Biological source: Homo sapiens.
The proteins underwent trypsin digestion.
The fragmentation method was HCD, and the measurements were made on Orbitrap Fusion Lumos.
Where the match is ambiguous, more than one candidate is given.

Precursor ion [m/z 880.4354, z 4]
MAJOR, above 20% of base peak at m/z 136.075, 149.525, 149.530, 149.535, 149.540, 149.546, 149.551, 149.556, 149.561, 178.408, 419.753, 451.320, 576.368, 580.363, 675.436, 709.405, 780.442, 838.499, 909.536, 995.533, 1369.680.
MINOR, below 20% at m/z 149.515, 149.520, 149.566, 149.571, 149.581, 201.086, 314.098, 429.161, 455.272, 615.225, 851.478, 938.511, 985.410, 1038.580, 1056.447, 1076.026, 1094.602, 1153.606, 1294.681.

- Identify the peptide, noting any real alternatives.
  #1 [TMTpro]-SLAVYAEDSEPESDGEAGIEAVGSAAEEK[TMTpro], probability 0.99

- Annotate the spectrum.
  {"136.075": "immonium Y", "201.086": "int. AE", "429.161": "int. DSEP", "451.320": "y1", "576.368": "b3", "580.363": "y2", "615.225": "int. PESDGE", "675.436": "b4", "709.405": "y3", "780.442": "y4", "838.499": "b5", "851.478": "y5", "909.536": "b6", "938.511": "y6", "995.533": "y7", "1038.580": "b7", "1094.602": "y8", "1153.606": "b8", "1294.681": "y10", "1369.680": "b10"}

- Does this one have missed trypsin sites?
  Zero.

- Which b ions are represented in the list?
  b3, b4, b5, b6, b7, b8 and b10.

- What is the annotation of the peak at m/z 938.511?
  The peak at m/z 938.511 belongs to y6, i.e. the last 6 residues (SAAEEK), charge 1+.

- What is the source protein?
  SAP30-binding protein (SAP30BP, Q9UHR5), residues 10 to 38.